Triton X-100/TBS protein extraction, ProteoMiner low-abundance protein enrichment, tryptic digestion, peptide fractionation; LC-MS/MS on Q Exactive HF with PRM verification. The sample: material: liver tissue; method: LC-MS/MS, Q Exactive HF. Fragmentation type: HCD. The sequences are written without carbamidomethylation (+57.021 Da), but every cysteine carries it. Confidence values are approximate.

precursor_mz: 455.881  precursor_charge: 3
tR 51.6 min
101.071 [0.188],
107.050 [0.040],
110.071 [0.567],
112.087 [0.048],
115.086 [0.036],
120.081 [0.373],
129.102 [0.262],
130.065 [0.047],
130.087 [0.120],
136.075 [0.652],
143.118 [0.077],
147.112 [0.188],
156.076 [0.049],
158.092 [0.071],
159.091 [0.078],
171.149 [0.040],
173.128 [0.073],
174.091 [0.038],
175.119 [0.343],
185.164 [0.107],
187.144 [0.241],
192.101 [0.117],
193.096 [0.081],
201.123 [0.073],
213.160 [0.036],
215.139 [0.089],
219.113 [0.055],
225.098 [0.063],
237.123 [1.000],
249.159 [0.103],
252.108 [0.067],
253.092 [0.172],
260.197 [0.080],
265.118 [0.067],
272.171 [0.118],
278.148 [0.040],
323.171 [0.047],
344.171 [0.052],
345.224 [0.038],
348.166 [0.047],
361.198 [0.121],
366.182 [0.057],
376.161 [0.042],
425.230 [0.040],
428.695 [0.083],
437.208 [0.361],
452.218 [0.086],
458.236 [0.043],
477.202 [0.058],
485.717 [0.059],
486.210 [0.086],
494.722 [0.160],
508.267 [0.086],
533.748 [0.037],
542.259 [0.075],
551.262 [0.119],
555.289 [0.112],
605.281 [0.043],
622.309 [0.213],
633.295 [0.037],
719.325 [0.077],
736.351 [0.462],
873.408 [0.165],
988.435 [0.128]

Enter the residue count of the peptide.
10 residues long.

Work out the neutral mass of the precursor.
1364.621 Da; that is (m/z − 1.00728) times 3.

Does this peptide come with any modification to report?
No, none.

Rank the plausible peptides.
TYLDHNNFWR, 99%

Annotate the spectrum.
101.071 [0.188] [?],
107.050 [0.040] [?],
110.071 [0.567] [imm H],
112.087 [0.048] [imm R-NH3],
115.086 [0.036] [?],
120.081 [0.373] [imm F],
129.102 [0.262] [?],
130.065 [0.047] [?],
130.087 [0.120] [?],
136.075 [0.652] [imm Y],
143.118 [0.077] [?],
147.112 [0.188] [?],
156.076 [0.049] [?],
158.092 [0.071] [y_1-NH3],
159.091 [0.078] [imm W],
171.149 [0.040] [?],
173.128 [0.073] [?],
174.091 [0.038] [?],
175.119 [0.343] [y_1],
185.164 [0.107] [?],
187.144 [0.241] [?],
192.101 [0.117] [?],
193.096 [0.081] [?],
201.123 [0.073] [?],
213.160 [0.036] [?],
215.139 [0.089] [?],
219.113 [0.055] [?],
225.098 [0.063] [int DH-CO],
237.123 [1.000] [a_2],
249.159 [0.103] [?],
252.108 [0.067] [int HN],
253.092 [0.172] [int DH],
260.197 [0.080] [?],
265.118 [0.067] [b_2],
272.171 [0.118] [?],
278.148 [0.040] [?],
323.171 [0.047] [?],
344.171 [0.052] [y_2-NH3],
345.224 [0.038] [?],
348.166 [0.047] [?],
361.198 [0.121] [y_2],
366.182 [0.057] [?],
376.161 [0.042] [int NNF],
425.230 [0.040] [?],
428.695 [0.083] [y_6-NH3 2+],
437.208 [0.361] [y_6 2+],
452.218 [0.086] [?],
458.236 [0.043] [?],
477.202 [0.058] [?],
485.717 [0.059] [y_7-H2O 2+],
486.210 [0.086] [y_7-NH3 2+],
494.722 [0.160] [y_7 2+],
508.267 [0.086] [y_3],
533.748 [0.037] [?],
542.259 [0.075] [y_8-H2O 2+],
551.262 [0.119] [y_8 2+],
555.289 [0.112] [?],
605.281 [0.043] [y_4-NH3],
622.309 [0.213] [y_4],
633.295 [0.037] [?],
719.325 [0.077] [y_5-NH3],
736.351 [0.462] [y_5],
873.408 [0.165] [y_6],
988.435 [0.128] [y_7]

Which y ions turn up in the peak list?
y1, y2, y3, y4, y5, y6, y7 and y8.

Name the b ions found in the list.
b2.